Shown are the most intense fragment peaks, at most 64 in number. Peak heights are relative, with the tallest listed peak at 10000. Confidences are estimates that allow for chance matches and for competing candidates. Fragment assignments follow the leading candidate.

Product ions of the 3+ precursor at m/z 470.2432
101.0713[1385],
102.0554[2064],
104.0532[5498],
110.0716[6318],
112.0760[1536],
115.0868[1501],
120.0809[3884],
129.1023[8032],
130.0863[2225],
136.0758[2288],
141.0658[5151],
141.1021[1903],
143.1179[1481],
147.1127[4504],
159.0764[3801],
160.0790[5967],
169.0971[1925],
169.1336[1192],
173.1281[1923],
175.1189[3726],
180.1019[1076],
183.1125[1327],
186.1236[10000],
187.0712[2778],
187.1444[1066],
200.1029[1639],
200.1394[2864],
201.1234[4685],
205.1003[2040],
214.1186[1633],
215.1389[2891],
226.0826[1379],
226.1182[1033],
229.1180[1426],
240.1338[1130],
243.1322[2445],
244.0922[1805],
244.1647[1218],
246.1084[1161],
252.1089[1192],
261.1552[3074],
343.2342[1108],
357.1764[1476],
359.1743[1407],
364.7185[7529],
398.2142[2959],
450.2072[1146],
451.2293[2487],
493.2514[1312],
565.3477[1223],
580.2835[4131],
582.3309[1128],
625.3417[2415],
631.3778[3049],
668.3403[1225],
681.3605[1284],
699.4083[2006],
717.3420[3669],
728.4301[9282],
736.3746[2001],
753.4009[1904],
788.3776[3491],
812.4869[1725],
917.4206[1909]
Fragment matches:
mz,ion
147.1127,y1
261.1552,y2
398.2142,y3
625.3417,y5
753.4009,y6
187.0712,b2
129.1023,y1-H2O
130.0863,y1-NH3
736.3746,y6-NH3
159.0764,a2
101.0713,Imm-Q
102.0554,Imm-E
110.0716,Imm-H
Likeliest peptide: ADLENIQNIHNK - very high
Molecular formula: C59H97N19O21 | Calculated monoisotopic mass: 1407.7106 Da | Matched intensity: 25% | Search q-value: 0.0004 | From protein: 7SK snRNA methylphosphate capping enzyme bin3 (bin3, Q7K480) | Measured neutral mass: 1407.708 Da | Order not fixed by the main ion series: A1-D2, L3-I6, N8-I9

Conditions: Sampled organism(s): Drosophila melanogaster. enzyme=trypsin. Tandem mass spectra were obtained on Q Exactive by means of HCD fragmentation.